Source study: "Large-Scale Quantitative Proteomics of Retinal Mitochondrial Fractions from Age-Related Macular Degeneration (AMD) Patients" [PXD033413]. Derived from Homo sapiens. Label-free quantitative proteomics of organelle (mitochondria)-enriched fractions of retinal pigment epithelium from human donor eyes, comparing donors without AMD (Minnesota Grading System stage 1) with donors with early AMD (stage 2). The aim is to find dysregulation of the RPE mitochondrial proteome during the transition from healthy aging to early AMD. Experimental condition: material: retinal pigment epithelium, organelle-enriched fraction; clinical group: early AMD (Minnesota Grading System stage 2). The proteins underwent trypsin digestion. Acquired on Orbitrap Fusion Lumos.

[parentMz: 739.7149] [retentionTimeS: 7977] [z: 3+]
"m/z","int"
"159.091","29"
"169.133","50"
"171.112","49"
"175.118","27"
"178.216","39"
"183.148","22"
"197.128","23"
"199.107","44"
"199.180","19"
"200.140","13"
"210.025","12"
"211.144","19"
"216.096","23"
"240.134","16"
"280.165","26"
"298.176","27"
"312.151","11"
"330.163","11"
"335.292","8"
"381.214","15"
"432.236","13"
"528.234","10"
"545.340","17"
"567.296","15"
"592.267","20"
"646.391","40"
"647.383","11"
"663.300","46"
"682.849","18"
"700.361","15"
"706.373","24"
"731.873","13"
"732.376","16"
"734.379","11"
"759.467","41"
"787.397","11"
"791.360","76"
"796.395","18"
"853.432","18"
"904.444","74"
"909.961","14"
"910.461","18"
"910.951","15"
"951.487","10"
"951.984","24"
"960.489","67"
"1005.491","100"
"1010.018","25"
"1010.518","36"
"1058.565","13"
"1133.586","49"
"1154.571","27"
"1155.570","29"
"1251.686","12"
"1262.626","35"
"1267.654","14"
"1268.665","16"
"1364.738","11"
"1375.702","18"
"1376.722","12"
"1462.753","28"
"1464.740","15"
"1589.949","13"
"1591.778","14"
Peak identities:
1005.49	y8
791.36	y6
904.44	y7
960.49	y16(2+)
169.13	internal PV-CO
171.11	a2
1133.59	y9
663.30	y5
199.11	b2
1010.52	y17(2+) M+1
1262.63	y10
159.09	Imm-W
1462.75	y12
298.18	b3
175.12	y1
280.17	b3-H2O
1010.02	y17(2+)
197.13	internal PV
216.10	internal TN
592.27	y4
910.46	y15(2+) M+1
796.40	y13(2+)
1375.70	y11
732.38	y12(2+) M+1
381.21	b4-H2O
567.30	y9(2+)
909.96	y15(2+)
1591.78	y13
432.24	y3
731.87	y12(2+)
787.40	y13-H2O(2+)
330.16	internal LES
951.49	y16-H2O(2+)
Sequence: TPVTNLESLEKTLQAC[Carbamidomethyl]WAR
Match confidence: 0.99
Lower-ranked matches: -
Chemical formula: C96H157N27O31S
Monoisotopic mass: 2216.1260 Da
Intensity explained: 65%
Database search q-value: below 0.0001
Observed mass: 2216.123 Da